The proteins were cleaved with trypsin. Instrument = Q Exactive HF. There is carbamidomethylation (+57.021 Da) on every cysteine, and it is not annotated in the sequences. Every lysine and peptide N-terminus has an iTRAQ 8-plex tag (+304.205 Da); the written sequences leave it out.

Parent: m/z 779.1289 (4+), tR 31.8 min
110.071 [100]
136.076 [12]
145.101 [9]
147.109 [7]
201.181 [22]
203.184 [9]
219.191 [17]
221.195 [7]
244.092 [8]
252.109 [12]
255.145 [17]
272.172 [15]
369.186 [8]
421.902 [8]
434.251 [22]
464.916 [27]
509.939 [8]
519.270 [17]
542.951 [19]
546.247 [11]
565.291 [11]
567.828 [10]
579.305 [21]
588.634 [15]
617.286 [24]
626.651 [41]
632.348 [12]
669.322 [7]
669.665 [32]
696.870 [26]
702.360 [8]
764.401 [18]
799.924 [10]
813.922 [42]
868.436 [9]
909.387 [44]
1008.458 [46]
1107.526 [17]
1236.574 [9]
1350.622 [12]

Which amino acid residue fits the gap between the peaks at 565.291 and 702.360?
Between the peaks lies a gap of 137.069, matching histidine (H), for which the residue mass is 137.059.

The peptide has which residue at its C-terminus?
Arginine, symbol R.

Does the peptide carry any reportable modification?
No, none.

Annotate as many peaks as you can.
272.172 [y2 +PR] | 546.247 [y4 +CN] | 617.286 [y5 +A] | 909.387 [y7 +EY] | 1008.458 [y8 +V] | 1107.526 [y9 +V] | 1236.574 [y10 +E] | 1350.622 [y11 +N] | 434.251 [b1 +E] | 565.291 [b2 +M] | 702.360 [b3 +H] | 567.828 [b4^2 +K] | 632.348 [b5^2 +E] | 421.902 [b5^3] | 696.870 [b6^2 +E] | 464.916 [b6^3] | 519.270 [b7^3 +Y] | 813.922 [b8^2 +A] | 542.951 [b8^3] | 588.634 [b9^3 +H] | 626.651 [b10^3 +N] | 669.665 [b11^3 +E] | 255.145 [y2-17] | 369.186 [y3-17] | 244.092 [int. NE] | 252.109 [int. HN] | 110.071 [imm. H] | 136.076 [imm. Y]

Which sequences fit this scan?
  EMHKEEYAHNEVVEYACNPR (prob. 99%)